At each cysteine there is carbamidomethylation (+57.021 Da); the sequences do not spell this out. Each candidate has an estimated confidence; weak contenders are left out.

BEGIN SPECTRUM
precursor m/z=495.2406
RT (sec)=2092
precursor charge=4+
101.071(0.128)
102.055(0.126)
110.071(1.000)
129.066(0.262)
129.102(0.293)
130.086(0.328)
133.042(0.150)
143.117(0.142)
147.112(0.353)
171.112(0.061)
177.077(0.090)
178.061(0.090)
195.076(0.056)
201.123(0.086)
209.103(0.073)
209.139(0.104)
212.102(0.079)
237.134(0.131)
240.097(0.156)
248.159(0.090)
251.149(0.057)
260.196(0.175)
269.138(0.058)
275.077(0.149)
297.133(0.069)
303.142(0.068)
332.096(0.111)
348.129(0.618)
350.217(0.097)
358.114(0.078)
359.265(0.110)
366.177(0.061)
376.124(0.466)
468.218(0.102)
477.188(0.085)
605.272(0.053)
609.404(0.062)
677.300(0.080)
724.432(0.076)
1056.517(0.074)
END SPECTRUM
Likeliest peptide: QQTQHAVEGDCDIHVLK (confidence 90%)
Mods: only the fixed ones; Elemental formula: C82H132N26O29S; Precursor error: -2.1 ppm; Matched intensity: 63%; Neutral mass: 1976.933 Da; Residues whose order the peaks leave open: Q1-E8, G9-C11, I13-H14
Labelled peaks:
ion	m/z
a1+	101.071
imm. E	102.055
imm. H	110.071
y1-H2O+	129.102
y1-NH3+	130.086
imm. C(cam)	133.042
AV-CO internal	143.117
y1+	147.112
AV internal	171.112
HA internal	209.103
HV-CO internal	209.139
HV internal	237.134
b2-NH3+	240.097
IH internal	251.149
y2+	260.196
b5-H2O++	303.142
IHV internal	350.217
y3+	359.265
DIH internal	366.177
b4-H2O+	468.218
b5-H2O+	605.272
y5+	609.404
b6-NH3+	677.300
y6+	724.432
y9+	1056.517

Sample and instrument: organism=Homo sapiens. Conditions of this sample: material: cultured cells incubated with human plasma; treatment: human plasma and biotin (TurboID proximity labeling); extract: streptavidin pull-down of biotinylated proteins. Cleaved with trypsin. The measurements used Q Exactive as the mass spectrometer and HCD for fragmentation.